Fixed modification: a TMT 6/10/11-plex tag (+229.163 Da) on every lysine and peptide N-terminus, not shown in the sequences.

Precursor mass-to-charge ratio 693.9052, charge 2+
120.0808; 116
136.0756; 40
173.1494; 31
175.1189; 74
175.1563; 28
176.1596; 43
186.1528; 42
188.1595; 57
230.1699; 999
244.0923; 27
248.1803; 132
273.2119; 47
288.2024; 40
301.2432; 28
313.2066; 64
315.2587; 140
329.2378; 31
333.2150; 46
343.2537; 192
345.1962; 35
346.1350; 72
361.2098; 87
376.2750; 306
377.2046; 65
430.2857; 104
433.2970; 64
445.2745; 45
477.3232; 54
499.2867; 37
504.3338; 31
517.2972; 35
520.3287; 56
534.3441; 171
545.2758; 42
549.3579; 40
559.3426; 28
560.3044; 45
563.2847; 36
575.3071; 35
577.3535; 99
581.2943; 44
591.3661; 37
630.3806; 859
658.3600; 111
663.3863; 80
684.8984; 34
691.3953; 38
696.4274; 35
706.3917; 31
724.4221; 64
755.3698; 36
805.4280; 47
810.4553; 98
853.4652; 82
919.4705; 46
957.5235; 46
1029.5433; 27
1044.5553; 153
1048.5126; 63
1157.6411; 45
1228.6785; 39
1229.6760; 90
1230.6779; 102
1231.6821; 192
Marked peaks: 376.2750 [y1] | 477.3232 [y2] | 534.3441 [y3] | 663.3863 [y4] | 810.4553 [y5] | 957.5235 [y6] | 1044.5553 [y7] | 343.2537 [b1] | 430.2857 [b2] | 577.3535 [b3] | 724.4221 [b4] | 853.4652 [b5] | 559.3426 [b3-H2O] | 315.2587 [a1] | 549.3579 [a3] | 696.4274 [a4] | 684.8984 [prec-H2O++] | 120.0808 [imm. F] | 230.1699 [cleaved tag]
Candidate peptides:
  ISFFEGTK (99%)
Modifications: only the fixed ones
Chemical formula: C60[13C]8H105N11[15N]2O17
Precursor mass error: -0.1 ppm
Share of listed intensity explained: 47%
Bonds covered: 7 of 7
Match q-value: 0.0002
Precursor neutral mass: 1385.796 Da

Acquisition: Species sampled: Drosophila melanogaster. Experimental condition: run type: fraction series; strain: w1118; material: thorax (skeletal muscle), male; mixed conditions: age 1 week and 8 weeks; fraction: 10. The protein sample was treated with trypsin for digestion. Recorded with HCD fragmentation (instrument: Orbitrap Fusion).